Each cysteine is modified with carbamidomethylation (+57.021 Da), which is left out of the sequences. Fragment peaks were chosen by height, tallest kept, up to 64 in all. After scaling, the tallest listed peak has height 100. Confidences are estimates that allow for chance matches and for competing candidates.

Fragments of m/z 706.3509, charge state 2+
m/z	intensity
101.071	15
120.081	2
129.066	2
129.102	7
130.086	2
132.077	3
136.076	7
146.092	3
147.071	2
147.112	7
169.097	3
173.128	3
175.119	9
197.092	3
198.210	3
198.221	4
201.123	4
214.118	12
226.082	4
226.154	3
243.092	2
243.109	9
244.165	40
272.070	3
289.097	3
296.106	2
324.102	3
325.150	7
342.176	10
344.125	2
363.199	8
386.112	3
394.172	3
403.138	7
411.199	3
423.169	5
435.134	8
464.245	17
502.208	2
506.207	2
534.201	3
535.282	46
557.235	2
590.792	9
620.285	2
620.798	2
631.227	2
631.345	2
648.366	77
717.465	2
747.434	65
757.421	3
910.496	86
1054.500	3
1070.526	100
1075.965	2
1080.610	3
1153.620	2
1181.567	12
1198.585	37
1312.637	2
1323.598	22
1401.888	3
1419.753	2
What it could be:
1. VNQCYVLATSTR (99%)
Modified residues: only the fixed ones
Theoretical neutral mass: 1410.6925 Da
Matched intensity: 77%
Bonds covered: 10 of 11
Species: Schistosoma mansoni
Observed mass: 1410.687 Da
Order taken from the database: S10-T11
Assigned peaks:
mz,ion
101.071,Q immonium
136.076,Y immonium
175.119,y1+
197.092,b2-NH3+
214.118,b2+
243.109,int(NQ)
289.097,int(QC)
296.106,int(CY-CO)
324.102,int(CY)
325.150,b3-NH3+
342.176,b3+
363.199,y3+
403.138,int(NQC)
423.169,int(CYV)
464.245,y4+
502.208,b4+
535.282,y5+
590.792,y10-H2O++
631.345,y6-NH3+
648.366,y6+
747.434,y7+
910.496,y8+
1070.526,y9+
1181.567,y10-NH3+
1198.585,y10+
1312.637,y11+

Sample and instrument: The sample derives from Schistosoma mansoni. The sample: material: esophageal fragment of adult worm; time: adult, 45 days after mouse infection. The enzyme used for digestion was trypsin. MS used: Q Exactive HF.